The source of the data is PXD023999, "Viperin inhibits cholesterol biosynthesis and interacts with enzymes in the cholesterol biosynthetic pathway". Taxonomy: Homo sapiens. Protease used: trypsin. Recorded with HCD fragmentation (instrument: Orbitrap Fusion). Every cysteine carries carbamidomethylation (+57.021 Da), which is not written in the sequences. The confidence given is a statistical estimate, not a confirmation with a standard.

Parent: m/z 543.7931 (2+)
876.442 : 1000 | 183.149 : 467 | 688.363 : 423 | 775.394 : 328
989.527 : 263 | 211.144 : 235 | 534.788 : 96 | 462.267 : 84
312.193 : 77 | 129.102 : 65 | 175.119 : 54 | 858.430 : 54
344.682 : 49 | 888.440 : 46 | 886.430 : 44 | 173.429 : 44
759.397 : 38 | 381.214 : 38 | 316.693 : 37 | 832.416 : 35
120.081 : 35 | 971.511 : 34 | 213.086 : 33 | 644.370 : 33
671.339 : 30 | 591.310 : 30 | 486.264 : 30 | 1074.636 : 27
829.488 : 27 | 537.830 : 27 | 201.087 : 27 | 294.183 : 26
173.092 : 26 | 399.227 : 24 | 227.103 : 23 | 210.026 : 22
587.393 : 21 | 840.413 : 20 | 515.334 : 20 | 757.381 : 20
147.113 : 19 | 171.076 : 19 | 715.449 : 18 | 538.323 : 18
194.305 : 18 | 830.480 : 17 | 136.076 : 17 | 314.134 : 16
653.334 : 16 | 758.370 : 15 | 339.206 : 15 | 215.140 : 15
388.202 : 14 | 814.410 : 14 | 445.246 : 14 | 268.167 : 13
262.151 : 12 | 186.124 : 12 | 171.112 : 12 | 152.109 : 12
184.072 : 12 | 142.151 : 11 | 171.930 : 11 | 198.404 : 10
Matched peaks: y1 at 175.119 | y2 at 262.151 | y4 at 462.267 | y5 at 591.310 | y6 at 688.363 | y6²⁺ at 344.682 | y7 at 775.394 | y7²⁺ at 388.202 | y8 at 876.442 | y9 at 989.527 | b2 at 211.144 | b3 at 312.193 | b4 at 399.227 | y4-NH3 at 445.246 | y6-NH3 at 671.339 | y7-H2O at 757.381 | y7-NH3 at 758.370 | y8-H2O at 858.430 | y9-H2O at 971.511 | y9-H2O²⁺ at 486.264 | b3-H2O at 294.183 | b4-H2O at 381.214 | a2 at 183.149 | precursor-H2O²⁺ at 534.788 | internal LT at 215.140 | internal PE at 227.103 | internal SPE at 314.134
Candidates:
1. PLTSPESLSR: 99%
Calculated monoisotopic mass: 1085.5717 Da; Precursor mass error: -0.0 ppm; Matched intensity: 80%; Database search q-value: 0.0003; Protein: Large proline-rich protein BAG6 (BAG6, P46379); Position in protein: 1078-1087; Organism: Homo sapiens; Precursor neutral mass: 1085.572 Da; Order taken from the database: S7-L8